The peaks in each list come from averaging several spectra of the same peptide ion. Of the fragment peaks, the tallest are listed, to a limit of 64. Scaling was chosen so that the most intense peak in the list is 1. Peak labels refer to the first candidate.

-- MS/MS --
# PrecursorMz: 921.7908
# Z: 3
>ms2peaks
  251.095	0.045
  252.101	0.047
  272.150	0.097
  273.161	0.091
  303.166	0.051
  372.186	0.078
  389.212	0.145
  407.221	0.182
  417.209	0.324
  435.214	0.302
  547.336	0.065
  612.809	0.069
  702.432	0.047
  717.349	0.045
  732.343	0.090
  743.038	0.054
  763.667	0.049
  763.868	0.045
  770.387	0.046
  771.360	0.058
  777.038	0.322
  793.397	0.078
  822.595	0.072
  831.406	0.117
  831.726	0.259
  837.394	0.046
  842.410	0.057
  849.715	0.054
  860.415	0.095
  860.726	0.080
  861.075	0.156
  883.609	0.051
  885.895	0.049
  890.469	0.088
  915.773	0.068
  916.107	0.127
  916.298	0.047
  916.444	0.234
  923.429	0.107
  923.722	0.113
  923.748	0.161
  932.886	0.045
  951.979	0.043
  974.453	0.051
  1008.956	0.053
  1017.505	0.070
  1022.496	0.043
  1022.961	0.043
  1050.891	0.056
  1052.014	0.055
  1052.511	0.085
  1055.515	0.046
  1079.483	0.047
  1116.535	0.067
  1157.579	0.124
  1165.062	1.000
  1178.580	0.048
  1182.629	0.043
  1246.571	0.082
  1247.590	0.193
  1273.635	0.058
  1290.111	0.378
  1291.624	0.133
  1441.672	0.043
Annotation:
547.336  y5
770.387  y14 2+
951.979  y17 2+ +LLH
1052.014  y19 2+ +AE
1116.535  y20 2+ +E
1165.062  y21 2+ +P
1246.571  y22 2+ +Y
831.406  y22 3+
1290.111  y23 2+ +S
860.415  y23 3+
272.150  b3 +ALS
435.214  b4 +Y
732.343  b7 +PEA
974.453  b9 +EL
612.809  b11 2+ +LH
842.410  b15 2+
885.895  b16 2+ +S
1178.580  y11-NH3
1291.624  y12-H2O
417.209  b4-H2O
407.221  a4
915.773  precursor-H2O 3+
916.107  precursor-NH3 3+
251.095  internal-SY
916.444  precursor-NH3 3+ iso1
1052.511  y19 2+ iso1
Putative peptide: ALSYPEAELLHVMNDSDISMVLSTK
Chance of being right: 99%
Intensity explained: 55%; Bond coverage: 12 of 24; Residues whose order the peaks leave open: A1-L2, L10-H11, V12-D15, D17-M20, V21-K25

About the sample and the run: The sample comes from Zea mays. Fragmentation was done with CID.